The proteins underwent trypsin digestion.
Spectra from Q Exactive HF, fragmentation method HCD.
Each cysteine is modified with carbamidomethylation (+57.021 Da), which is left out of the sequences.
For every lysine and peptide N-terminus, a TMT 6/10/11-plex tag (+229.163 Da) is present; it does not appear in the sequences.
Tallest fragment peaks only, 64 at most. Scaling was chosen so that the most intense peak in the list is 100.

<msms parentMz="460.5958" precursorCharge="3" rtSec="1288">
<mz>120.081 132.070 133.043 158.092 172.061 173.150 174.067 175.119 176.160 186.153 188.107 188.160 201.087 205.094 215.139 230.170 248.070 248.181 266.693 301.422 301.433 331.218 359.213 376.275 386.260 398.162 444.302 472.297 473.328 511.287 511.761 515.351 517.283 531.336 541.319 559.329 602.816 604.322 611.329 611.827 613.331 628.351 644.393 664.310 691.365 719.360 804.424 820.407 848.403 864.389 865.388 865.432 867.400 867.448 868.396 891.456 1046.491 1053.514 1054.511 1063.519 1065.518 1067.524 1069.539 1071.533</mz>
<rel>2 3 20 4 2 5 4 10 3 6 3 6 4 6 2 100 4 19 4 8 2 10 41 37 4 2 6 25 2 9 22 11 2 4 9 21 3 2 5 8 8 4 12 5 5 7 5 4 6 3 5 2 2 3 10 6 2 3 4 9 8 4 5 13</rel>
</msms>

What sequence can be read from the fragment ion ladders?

The neutral mass of the precursor (m/z 460.5958, 3+) is 1378.766 Da.

b series, reading in from the N-terminus, initial value a proton (1.007):
b1 359.213: +358.206 = E with the terminal +229.16
b2 472.297: +113.084 = L/I
b3 559.329: +87.032 = S
b4 719.360: +160.031 = C(+57.02)
b5 848.403: +129.043 = E
Remaining mass between the last b ion and MH+ - H2O: 513.36 = a gap (could be K(+229.16) + R, in either order)

These singly charged ions give only part of the sequence: ELSCE[513.36 Da]. I and L are not distinguished.

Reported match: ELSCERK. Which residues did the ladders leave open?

The gap of 513.36 is RK(tmt), calculated 513.359.
Total: 1378.764 Da calculated, 1378.766 Da from the precursor.

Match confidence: secure, 99%
Matched peaks:
  133.043 imm C(cam)
  230.170 intact tag
  266.693 y2 2+
  359.213 b1
  376.275 y1
  444.302 a2
  472.297 b2
  511.287 y6 2+
  515.351 y2-NH3
  531.336 a3
  541.319 b3-H2O
  559.329 b3
  644.393 y3-NH3
  691.365 a4
  719.360 b4
  804.424 y4-NH3
  820.407 a5
  848.403 b5
  891.456 y5-NH3